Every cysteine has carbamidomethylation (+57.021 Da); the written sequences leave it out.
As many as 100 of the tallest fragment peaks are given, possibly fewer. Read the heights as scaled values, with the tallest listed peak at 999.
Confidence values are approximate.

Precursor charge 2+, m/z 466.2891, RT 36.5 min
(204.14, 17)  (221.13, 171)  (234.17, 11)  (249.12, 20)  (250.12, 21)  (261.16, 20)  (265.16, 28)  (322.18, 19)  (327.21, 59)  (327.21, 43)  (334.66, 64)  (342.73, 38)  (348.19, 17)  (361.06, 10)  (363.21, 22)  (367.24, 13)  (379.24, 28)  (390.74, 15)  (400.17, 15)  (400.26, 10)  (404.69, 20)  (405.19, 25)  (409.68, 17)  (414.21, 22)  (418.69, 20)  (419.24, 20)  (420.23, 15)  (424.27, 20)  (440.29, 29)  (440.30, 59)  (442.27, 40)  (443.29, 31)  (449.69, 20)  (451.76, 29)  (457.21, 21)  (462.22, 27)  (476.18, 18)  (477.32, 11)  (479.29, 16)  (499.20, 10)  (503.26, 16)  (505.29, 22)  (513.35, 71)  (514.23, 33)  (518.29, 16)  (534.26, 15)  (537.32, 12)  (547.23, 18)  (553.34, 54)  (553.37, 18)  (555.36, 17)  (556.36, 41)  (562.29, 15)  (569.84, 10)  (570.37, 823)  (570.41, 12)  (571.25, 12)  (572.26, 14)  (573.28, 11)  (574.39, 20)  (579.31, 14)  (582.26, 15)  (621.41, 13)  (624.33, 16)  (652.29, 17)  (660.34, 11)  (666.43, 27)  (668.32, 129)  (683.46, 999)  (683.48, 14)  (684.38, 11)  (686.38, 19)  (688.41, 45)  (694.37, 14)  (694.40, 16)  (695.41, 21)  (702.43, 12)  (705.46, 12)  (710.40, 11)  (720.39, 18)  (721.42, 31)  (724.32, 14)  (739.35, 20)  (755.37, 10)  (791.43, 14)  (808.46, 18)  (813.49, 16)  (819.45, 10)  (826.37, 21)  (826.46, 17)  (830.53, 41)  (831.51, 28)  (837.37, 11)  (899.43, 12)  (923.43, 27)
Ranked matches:
- TFLGLRPK [confident, 99%]
PTMs: none
Elemental formula: C44H74N12O10
Calculated mass: 930.5651 Da
Mass error: -1.5 ppm
Bonds covered: 6 of 7
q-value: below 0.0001
Protein: Outer membrane protein assembly factor BamA (SAMN05444388_11393, A0A1M5UC54)
Residues: 75-82
Protein's organism: Flavobacterium johnsoniae
Precursor neutral mass: 930.564 Da
Marked peaks: 400.26 [y(3)], 513.35 [y(4)], 570.37 [y(5)], 683.46 [y(6)], 830.53 [y(7)], 249.12 [b(2)], 419.24 [b(4)], 688.41 [b(6)], 553.34 [y(5)-17], 666.43 [y(6)-17], 813.49 [y(7)-17], 221.13 [a(2)], 261.16 [internal FL], 327.21 [internal GLR], 367.24 [internal LRP], 424.27 [internal GLRP]
Another precursor seems to contribute: IDKYVTFAPSAPGHDSR [z=4] - 514.23 [y(4)], 571.25 [y(5)], 668.32 [y(6)], 720.39 [b(6)], 739.35 [y(7)], 923.43 [y(9)]

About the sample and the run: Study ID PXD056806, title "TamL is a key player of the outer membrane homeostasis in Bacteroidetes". Sample species: Flavobacterium johnsoniae. Conditions of this sample: medium: CYE medium. Digested with trypsin. Acquisition was done on timsTOF Pro.